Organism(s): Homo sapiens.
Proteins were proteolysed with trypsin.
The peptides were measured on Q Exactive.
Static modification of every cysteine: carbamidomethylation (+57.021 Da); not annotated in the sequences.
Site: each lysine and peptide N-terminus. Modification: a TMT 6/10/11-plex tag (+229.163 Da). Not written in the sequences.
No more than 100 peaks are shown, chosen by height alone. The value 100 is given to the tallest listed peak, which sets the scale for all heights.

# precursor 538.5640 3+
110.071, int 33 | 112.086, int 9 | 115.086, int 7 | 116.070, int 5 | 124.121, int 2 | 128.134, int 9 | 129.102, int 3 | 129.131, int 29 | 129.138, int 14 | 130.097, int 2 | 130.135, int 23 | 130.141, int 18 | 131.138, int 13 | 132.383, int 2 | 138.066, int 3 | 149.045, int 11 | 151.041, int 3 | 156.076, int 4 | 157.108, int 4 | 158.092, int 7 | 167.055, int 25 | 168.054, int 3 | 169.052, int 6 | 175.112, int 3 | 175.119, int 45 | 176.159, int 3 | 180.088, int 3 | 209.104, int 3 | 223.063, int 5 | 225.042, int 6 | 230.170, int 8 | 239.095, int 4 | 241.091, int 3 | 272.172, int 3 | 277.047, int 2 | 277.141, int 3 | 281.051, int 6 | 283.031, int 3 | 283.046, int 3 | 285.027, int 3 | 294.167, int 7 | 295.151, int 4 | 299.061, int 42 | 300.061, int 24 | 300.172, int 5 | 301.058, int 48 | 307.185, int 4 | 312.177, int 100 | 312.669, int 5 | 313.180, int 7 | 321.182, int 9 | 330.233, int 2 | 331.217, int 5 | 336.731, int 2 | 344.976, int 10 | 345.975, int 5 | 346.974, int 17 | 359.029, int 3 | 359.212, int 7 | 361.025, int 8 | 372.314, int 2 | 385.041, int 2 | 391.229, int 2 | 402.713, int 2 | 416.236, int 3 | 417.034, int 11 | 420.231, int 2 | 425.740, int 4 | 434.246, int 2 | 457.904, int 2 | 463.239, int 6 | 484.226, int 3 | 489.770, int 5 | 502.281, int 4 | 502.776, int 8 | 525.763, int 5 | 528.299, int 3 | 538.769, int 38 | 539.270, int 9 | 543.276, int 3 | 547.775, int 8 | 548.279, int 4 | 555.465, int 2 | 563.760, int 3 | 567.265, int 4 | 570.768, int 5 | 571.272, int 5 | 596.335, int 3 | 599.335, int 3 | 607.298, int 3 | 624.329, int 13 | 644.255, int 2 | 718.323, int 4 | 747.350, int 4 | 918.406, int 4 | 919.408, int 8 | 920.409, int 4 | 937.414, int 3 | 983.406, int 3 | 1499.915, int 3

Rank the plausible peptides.
EGS[Phospho]RPM[Oxidation]M[Oxidation]GDHR 99%

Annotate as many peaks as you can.
175.119 y1, 312.177 y2, 484.226 y4, 359.212 b1, 416.236 b2, 157.108 y1-H2O, 158.092 y1-NH3, 294.167 y2-H2O, 295.151 y2-NH3, 567.265 y5-CH4SO, 321.182 b4-H3PO4 2+, 331.217 a1, 110.071 imm. H, 112.086 imm. R-NH3, 230.170 intact tag, 128.134 reporter ion, 129.131 reporter ion, 129.138 reporter ion, 130.135 reporter ion, 130.141 reporter ion, 131.138 reporter ion, 313.180 y2 13C